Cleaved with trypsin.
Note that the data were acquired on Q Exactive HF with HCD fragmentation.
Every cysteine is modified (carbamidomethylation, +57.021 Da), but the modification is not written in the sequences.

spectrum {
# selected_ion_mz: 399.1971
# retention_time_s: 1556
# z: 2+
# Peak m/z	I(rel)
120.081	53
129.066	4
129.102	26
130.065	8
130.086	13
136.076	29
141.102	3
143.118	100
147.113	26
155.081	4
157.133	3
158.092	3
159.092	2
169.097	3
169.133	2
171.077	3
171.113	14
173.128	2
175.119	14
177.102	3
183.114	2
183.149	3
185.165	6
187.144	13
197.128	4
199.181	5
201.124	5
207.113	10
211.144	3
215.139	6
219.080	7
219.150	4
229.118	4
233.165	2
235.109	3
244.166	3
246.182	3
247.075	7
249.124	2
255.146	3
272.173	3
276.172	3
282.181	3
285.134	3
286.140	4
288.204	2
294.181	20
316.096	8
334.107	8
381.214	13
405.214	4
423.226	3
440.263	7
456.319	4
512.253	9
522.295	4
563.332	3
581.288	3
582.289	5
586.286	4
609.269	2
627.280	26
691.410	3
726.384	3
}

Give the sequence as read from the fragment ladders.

For the precursor at m/z 399.1971 in charge state 2+, the neutral mass is 796.380 Da.

In the y series, reading runs from the C-terminus and begins at water plus a proton (19.018):
y1 147.113: +128.095 = K
y2 294.181: +147.068 = F
y3 381.214: +87.033 = S
y4 512.253: +131.039 = M
y5 627.280: +115.027 = D
From the end of the y ladder to the whole peptide (MH+): 170.11 = maybe A + V, or G + L/I; order not shown

b series, read from the N-terminus, beginning at a proton (1.007):
b2 171.113: +170.106 = maybe A + V, or G + L/I; order not shown
b3 286.140: +115.027 = D

These singly charged ions give only part of the sequence: [170.106]DMSFK.

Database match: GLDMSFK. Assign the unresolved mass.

170.106: GL, 170.106 by calculation
The peptide's calculated mass is 796.379 Da.

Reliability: good
Ion assignments: immonium F (120.08), y1-H2O (129.10), y1-NH3 (130.09), a2 (143.12), y1 (147.11), b2 (171.11), internal LD-CO (201.12), internal SF-CO (207.11), internal MS (219.08), internal LD (229.12), internal SF (235.11), internal DM (247.08), y2-H2O (276.17), b3 (286.14), y2 (294.18), internal DMS-H2O (316.10), internal DMS (334.11), y3 (381.21), y4 (512.25), y5-H2O (609.27), y5 (627.28)